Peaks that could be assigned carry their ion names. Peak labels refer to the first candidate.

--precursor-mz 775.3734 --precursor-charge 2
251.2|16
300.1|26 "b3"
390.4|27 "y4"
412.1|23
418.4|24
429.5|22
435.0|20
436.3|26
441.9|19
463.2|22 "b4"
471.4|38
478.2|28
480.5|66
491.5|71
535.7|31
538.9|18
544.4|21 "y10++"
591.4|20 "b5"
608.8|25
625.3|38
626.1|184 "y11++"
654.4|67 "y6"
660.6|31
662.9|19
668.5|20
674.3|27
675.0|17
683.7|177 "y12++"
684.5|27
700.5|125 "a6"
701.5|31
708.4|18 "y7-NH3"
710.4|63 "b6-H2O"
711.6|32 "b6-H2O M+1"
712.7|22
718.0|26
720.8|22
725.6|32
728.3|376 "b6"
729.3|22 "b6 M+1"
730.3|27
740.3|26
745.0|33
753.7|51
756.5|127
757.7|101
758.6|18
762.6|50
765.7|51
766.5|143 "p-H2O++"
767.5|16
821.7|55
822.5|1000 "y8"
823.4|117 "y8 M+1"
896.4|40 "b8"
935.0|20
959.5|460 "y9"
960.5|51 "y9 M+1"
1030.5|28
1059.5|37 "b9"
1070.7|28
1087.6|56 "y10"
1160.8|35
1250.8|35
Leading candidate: ALDYQHPAYTTGGR
Conf.: very strong, 99%
PTMs: none | Explained intensity: 68% | Backbone bonds with an ion: 8 of 13 | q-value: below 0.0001 | Species: Verticillium longisporum

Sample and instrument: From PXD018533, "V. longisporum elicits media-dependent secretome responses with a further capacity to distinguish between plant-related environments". The origin of the sample is Verticillium longisporum. Sample details: strain: Vl43; material: culture supernatant (exoproteome); medium: simulated xylem medium; time: 4 days in test medium after 4 days pre-culture. Proteolysis was carried out with trypsin. The instrument in this experiment was LTQ Orbitrap Velos; ions were fragmented by CID. MS2 resolution: low (0.5 m/z tolerance).